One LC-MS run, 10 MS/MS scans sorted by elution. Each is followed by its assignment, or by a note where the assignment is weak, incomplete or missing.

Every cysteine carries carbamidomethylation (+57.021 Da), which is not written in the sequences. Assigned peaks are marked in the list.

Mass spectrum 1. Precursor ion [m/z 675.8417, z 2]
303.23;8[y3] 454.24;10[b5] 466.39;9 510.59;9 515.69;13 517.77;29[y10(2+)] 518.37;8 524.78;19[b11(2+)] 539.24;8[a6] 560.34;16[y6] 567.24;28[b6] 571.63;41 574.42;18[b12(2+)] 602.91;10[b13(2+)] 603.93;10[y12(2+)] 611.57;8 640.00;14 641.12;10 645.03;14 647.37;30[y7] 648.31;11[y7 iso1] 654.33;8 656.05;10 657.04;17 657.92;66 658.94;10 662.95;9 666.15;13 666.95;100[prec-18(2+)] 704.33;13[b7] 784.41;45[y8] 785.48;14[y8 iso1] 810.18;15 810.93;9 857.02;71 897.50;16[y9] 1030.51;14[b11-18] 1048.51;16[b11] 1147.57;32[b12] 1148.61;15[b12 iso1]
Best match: SGGDHLHSGTVVGK
Reliability: confident, 99%
Mass error: +0.1 ppm | Backbone bonds with an ion: 9 of 13 | Termini: one end was not made by the enzyme

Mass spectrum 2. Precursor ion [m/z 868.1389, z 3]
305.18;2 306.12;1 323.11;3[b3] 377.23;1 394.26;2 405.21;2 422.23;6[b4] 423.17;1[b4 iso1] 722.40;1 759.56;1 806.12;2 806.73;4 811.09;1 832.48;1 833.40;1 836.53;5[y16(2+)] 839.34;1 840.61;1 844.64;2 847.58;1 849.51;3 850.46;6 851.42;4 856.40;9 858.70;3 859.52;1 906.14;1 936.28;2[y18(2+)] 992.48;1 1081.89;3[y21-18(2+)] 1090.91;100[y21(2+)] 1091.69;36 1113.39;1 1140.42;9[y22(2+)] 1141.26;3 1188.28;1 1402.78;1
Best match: ANHVPVIAQLRPGIVELSSGADTEK selected as M+1
Reliability: fairly confident, 90%
Backbone bonds with an ion: 4 of 24

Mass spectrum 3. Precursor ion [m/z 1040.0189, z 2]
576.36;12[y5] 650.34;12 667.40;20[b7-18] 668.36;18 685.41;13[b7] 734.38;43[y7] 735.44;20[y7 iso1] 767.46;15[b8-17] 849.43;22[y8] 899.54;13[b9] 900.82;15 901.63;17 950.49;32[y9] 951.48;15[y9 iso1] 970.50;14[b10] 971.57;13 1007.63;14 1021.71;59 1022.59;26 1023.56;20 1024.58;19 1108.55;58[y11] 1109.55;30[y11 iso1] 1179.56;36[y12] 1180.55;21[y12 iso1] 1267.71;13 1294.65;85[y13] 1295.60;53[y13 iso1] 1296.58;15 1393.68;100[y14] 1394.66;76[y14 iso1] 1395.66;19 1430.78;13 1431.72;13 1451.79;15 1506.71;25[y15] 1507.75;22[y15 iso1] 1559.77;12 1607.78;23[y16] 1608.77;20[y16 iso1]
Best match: VSGNLTIVDAASTDSAMQAAR selected as M+1
Reliability: confident, 99%
Backbone bonds with an ion: 10 of 20

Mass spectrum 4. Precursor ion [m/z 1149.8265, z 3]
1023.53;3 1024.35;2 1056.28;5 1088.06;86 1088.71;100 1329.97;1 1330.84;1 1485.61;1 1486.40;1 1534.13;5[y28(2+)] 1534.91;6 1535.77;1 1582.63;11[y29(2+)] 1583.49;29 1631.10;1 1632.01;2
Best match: DAPPPPVDAEAAEEEDDEYEDKEEPSGMGSIK selected as M+1
Reliability: tentative, 60%

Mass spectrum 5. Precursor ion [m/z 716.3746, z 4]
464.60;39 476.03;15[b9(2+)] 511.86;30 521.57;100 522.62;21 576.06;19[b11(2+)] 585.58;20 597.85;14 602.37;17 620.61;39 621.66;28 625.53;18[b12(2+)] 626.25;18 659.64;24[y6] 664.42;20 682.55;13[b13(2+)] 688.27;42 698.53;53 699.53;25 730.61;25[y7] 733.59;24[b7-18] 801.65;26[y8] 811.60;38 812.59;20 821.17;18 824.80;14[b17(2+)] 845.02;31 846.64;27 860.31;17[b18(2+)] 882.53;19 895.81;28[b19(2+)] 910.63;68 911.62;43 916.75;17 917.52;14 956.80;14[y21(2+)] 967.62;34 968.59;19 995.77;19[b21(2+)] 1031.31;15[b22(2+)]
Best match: GRPITPEQAAEVNAAAAAAAEAAAQEALAK selected as M+1
Reliability: fairly confident, 85%
Backbone bonds with an ion: 11 of 29

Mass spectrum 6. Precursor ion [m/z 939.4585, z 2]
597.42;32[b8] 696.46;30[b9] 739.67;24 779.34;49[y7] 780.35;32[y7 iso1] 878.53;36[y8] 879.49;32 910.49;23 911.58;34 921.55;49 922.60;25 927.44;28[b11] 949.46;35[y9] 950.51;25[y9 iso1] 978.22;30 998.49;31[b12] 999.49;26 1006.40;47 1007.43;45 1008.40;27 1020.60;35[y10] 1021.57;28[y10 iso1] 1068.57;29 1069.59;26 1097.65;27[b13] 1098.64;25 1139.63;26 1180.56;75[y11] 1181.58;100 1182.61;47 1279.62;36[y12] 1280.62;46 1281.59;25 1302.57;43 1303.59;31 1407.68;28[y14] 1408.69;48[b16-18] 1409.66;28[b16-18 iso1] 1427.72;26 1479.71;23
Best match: AALAAAGAVCAAVDDVMSGR selected as M+2
Reliability: fairly confident, 90%
Backbone bonds with an ion: 7 of 19

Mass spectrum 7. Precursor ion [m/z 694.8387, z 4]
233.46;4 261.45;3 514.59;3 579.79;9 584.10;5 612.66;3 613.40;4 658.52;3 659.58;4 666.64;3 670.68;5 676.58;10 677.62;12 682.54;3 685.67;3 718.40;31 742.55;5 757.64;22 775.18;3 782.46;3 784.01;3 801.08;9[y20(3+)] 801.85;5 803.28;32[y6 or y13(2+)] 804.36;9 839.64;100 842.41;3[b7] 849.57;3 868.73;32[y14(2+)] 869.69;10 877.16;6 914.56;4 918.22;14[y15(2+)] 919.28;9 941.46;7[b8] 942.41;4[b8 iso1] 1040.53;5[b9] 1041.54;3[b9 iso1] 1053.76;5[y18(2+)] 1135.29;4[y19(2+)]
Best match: FLDMYGDVVMGIPHHLFEEQLER selected as M+1
Reliability: leaning, 65%
Other possibilities: FLDMYGDVVMGIPHHLFEEQ[+0.9840]LER, doubtful, 25%

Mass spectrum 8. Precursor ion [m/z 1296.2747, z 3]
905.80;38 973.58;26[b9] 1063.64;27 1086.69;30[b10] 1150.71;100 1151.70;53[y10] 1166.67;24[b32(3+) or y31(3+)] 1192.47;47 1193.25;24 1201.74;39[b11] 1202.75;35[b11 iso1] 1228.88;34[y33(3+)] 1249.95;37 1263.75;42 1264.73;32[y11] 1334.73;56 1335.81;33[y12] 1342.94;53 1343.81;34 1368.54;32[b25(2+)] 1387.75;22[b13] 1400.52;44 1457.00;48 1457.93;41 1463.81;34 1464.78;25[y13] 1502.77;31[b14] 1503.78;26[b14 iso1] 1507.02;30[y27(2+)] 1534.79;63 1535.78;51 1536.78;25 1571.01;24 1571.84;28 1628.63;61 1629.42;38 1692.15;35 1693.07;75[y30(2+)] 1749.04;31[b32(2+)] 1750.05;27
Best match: MAGEIKDEVIDADDSLEEDFKAEAISSEN[+0.9840]MVLNEK selected as M+1
Reliability: doubtful, 35%
Other possibilities: MAGEIKDEVIDADDSLEEDFKAEAISSENMVLNEK selected as M+2, doubtful, 35%; MAGEIKDEVIDADDSLEEDFKAEAISSENMVLN[+0.9840]EK selected as M+1, doubtful, 15%

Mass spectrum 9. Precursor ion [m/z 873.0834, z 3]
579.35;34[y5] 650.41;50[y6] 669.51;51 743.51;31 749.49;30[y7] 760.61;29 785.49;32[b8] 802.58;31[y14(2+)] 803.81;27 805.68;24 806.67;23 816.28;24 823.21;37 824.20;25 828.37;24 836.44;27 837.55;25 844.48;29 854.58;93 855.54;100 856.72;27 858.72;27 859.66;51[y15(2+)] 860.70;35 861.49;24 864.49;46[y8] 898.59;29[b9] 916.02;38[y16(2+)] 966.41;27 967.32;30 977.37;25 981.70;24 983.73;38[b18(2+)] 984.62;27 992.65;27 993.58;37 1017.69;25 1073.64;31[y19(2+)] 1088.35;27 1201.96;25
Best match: AADLVSEVLNGYYDQLDVADAMSR selected as M+2
Reliability: fairly confident, 90%
Backbone bonds with an ion: 8 of 23

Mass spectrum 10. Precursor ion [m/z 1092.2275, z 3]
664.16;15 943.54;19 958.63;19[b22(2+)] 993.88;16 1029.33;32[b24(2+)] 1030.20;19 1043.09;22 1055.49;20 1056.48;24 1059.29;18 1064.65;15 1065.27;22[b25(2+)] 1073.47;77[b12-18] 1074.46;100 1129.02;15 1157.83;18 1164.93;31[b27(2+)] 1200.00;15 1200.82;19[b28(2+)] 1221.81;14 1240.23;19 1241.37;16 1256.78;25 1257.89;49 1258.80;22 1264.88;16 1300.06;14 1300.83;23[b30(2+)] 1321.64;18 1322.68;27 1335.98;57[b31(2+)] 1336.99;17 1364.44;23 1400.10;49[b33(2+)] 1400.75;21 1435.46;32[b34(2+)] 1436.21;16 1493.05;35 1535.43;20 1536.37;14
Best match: AGGAGPELPLDLGALGQ[+0.9840]LAAAAAAAEAAEAAGAAEAGK selected as M+1
Reliability: tentative, 45%
Other possibilities: AGGAGPELPLDLGALGQLAAAAAAAEAAEAAGAAEAGK selected as M+2, doubtful, 15%

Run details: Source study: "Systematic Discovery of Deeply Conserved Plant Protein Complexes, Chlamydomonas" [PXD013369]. Sample from Chlamydomonas reinhardtii. Native lysis (liquid N2 grinding, freeze-thaw, NP40 buffer, sonication) or CelLytic PN nuclear extraction; SEC (BioSep-SEC-s4000) or mixed-bed ion exchange (PolyWAX-PolyWAX-PolyCAT); trypsin digestion (SP3 or in solution); C18 desalting; 75 min topspeed CID LC-MS/MS on Orbitrap Fusion or Fusion Lumos. Recorded for this sample: run type: fraction series; material: whole cells; fraction: 50. The proteins underwent trypsin digestion. Ions fragmented via CID. Fragment masses are of low resolution, good to about 0.5 m/z.